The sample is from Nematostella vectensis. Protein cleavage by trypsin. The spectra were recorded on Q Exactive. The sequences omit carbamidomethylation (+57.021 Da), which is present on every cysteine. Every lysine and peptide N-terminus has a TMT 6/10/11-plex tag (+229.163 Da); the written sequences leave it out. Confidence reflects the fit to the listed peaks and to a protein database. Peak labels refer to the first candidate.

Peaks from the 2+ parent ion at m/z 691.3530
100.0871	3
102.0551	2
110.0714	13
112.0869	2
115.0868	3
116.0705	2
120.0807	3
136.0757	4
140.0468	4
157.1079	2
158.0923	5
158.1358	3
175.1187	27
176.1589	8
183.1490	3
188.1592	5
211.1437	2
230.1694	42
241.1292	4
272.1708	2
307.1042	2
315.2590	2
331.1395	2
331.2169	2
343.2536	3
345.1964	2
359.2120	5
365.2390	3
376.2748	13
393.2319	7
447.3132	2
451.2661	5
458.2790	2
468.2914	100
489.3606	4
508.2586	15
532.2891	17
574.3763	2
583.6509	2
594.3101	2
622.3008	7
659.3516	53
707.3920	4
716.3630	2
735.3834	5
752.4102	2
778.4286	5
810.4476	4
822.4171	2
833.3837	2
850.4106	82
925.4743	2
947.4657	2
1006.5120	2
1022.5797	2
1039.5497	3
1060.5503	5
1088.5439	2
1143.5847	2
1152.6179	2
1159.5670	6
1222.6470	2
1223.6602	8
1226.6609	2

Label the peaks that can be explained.
* 175.12 = y1 +R
* 532.29 = y4 +PLM[Oxidation]
* 393.23 = b1 +Y
* 508.26 = b2 +D
* 622.30 = b3 +N
* 735.38 = b4 +L
* 850.41 = b5 +D
* 947.47 = b6 +P
* 1060.55 = b7 +L
* 157.11 = y1-H2O
* 158.09 = y1-NH3
* 468.29 = y4-CH4SO
* 810.45 = y7-CH4SO
* 925.47 = y8-CH4SO
* 833.38 = b5-NH3
* 1143.58 = b8-CH4SO
* 365.24 = a1
* 594.31 = a3
* 707.39 = a4
* 822.42 = a5
* 659.35 = prec-CH4SO++
* 112.09 = Imm-R-NH3
* 136.08 = Imm-Y
* 230.17 = cleaved tag

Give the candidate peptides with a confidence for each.
YDNLDPLM[Oxidation]R
Posterior probability: 0.99

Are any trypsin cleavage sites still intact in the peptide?
None were missed.

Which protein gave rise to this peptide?
Formimidoyltransferase-cyclodeaminase (NEMVEDRAFT_v1g162049, A7RRV9), residues 415 to 423.